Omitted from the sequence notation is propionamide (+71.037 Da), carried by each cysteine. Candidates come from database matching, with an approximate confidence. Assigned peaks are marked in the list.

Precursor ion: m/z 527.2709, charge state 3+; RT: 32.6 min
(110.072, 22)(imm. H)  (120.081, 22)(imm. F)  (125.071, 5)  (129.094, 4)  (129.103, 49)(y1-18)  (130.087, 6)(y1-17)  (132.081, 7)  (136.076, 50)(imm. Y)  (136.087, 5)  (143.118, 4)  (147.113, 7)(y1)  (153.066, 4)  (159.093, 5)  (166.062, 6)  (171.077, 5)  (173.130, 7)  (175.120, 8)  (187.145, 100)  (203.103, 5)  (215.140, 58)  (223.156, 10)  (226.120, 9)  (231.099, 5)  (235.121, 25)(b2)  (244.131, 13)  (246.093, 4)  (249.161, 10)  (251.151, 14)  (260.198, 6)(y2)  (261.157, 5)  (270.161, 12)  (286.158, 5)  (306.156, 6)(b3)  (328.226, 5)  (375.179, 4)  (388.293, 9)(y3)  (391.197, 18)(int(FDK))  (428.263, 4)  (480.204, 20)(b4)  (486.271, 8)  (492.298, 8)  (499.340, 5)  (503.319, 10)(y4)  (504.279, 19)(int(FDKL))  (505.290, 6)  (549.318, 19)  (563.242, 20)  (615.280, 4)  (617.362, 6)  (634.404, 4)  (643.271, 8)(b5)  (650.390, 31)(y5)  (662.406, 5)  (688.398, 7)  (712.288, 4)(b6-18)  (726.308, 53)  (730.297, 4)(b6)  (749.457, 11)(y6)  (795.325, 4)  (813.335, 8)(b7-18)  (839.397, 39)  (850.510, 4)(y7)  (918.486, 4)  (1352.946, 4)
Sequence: PHACYSTVFDKLK
Certainty: 99%
PTMs: only the fixed ones
Formula: C72H110N18O20S
Theoretical neutral mass: 1578.7864 Da
Error: +2.8 ppm
Intensity explained: 39%
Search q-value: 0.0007
Source protein: Albumin (ALB, P02769)
Residues: 389-401
Organism: Bos taurus
Measured neutral mass: 1578.791 Da
Termini: one end was not made by the enzyme

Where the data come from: The sample material stems from Homo sapiens. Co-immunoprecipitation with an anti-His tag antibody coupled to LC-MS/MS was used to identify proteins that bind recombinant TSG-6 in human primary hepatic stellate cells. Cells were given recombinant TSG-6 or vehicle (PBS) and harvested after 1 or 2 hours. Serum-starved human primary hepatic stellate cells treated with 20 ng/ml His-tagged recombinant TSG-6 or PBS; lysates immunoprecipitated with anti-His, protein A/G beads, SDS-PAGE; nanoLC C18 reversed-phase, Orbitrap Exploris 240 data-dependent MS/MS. Sample conditions: material: primary hepatic stellate cells; treatment: recombinant His-tagged TSG-6; time: 2 h; extract: anti-His tag co-immunoprecipitation. Digestion enzyme: trypsin. Peptide fragmentation: HCD.